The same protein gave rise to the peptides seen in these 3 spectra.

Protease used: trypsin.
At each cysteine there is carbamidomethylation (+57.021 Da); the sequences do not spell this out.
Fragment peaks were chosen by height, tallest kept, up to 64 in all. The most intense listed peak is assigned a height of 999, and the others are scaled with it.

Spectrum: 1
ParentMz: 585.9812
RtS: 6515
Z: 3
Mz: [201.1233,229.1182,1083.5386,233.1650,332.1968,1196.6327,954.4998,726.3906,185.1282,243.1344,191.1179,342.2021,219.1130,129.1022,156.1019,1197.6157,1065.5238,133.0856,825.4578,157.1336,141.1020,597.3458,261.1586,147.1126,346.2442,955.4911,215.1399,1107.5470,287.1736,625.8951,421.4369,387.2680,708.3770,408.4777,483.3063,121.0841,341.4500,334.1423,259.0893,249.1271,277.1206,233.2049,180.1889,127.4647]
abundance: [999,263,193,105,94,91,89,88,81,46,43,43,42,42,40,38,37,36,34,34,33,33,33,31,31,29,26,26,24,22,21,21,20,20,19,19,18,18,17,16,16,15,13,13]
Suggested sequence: DILAFLEEVENHAKK, high
Matched peaks:
129.1022,y1-H2O+
147.1126,y1+
157.1336,int. LA-CO
185.1282,int. LA
191.1179,int. AF-CO
201.1233,a2+
215.1399,int. LE-CO
219.1130,int. AF
229.1182,b2+
233.1650,int. FL-CO
243.1344,int. LE
259.0893,int. EE
261.1586,int. FL
332.1968,int. LAF
342.2021,b3+
346.2442,y3+
483.3063,y4+
597.3458,y5+
708.3770,y6-H2O+
726.3906,y6+
825.4578,y7+
954.4998,y8+
955.4911,y8+ iso1
1065.5238,y9-H2O+
1083.5386,y9+
1196.6327,y10+

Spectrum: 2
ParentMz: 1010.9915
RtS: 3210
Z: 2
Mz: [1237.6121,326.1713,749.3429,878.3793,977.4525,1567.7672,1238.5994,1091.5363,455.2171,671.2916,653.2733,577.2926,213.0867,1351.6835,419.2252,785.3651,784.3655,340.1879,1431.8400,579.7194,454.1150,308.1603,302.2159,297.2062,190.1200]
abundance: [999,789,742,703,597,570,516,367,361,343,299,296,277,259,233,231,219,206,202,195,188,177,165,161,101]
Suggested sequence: DPLESEIFLVEGDSAGGSAK, high
Matched peaks:
213.0867,b2+
308.1603,b3-H2O+
326.1713,b3+
340.1879,int. PLE
419.2252,y5+
455.2171,b4+
577.2926,y7+
653.2733,b6-H2O+
671.2916,b6+
749.3429,y9+
784.3655,b7+
878.3793,y10+
977.4525,y11+
1237.6121,y13+
1238.5994,y13+ iso1

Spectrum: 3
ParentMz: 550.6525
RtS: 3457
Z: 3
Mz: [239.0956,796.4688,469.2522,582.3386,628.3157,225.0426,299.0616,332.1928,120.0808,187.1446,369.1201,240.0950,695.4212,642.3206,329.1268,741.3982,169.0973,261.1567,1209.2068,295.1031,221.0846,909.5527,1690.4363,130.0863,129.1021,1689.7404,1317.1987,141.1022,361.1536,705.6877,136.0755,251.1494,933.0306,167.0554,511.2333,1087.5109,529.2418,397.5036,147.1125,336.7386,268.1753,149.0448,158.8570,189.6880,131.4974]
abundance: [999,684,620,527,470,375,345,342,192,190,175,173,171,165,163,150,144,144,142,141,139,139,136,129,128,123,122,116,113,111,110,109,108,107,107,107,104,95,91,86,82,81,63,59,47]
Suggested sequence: IPACTVVLTILHAGGK, high
Matched peaks:
129.1021,y1-H2O+
130.0863,y1-NH3+
147.1125,y1+
261.1567,y3+
329.1268,int. PAC
332.1928,y4+
361.1536,int. CTV
469.2522,y5+
529.2418,int. PACTV
582.3386,y6+
628.3157,int. PACTVV
695.4212,y7+
741.3982,b7+
796.4688,y8+
909.5527,y9+

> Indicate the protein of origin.
DNA gyrase subunit B (gyrB, P55992, Helicobacter pylori).

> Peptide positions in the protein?
IPACTVVLTILHAGGK (86-101), DPLESEIFLVEGDSAGGSAK (412-431), DILAFLEEVENHAKK (687-701).

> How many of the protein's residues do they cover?
Of 773 residues, they cover 51 (7%).